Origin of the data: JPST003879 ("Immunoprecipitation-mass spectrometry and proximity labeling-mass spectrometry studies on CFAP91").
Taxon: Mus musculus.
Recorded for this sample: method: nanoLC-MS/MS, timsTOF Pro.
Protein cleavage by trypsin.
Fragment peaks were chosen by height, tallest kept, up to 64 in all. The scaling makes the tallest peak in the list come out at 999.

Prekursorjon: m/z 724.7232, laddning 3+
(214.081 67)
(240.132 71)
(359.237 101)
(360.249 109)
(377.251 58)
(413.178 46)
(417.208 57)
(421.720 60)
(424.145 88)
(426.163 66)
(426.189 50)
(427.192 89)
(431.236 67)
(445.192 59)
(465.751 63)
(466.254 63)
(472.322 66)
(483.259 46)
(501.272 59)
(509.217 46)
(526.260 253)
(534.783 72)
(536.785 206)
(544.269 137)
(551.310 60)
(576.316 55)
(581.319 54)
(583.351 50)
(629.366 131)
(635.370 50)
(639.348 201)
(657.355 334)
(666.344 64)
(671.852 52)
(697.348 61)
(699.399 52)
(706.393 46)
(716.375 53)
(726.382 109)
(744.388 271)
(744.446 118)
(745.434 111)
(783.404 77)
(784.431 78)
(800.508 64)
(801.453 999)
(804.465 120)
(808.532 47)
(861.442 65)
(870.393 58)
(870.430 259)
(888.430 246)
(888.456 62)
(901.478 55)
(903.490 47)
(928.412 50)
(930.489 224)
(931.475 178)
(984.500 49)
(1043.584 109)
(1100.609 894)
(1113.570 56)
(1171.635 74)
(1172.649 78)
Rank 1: [Carbamidomethyl]-AGSATVLSGSIAGLEGGSQLALR (tentative)
Neutral mass: 2171.148 Da
Fragment matches: 359.24 = y3; 472.32 = y4; 744.45 = y7; 801.45 = y8; 930.49 = y9; 465.75 = y9^2; 1043.58 = y10; 1100.61 = y11; 1171.64 = y12; 544.27 = b6; 657.36 = b7; 744.39 = b8; 888.43 = b10; 583.35 = y5-17; 784.43 = y8-17; 427.19 = b5-18; 526.26 = b6-18; 639.35 = b7-18; 726.38 = b8-18; 783.40 = b9-18; 870.43 = b10-18; 466.25 = y9^2 iso1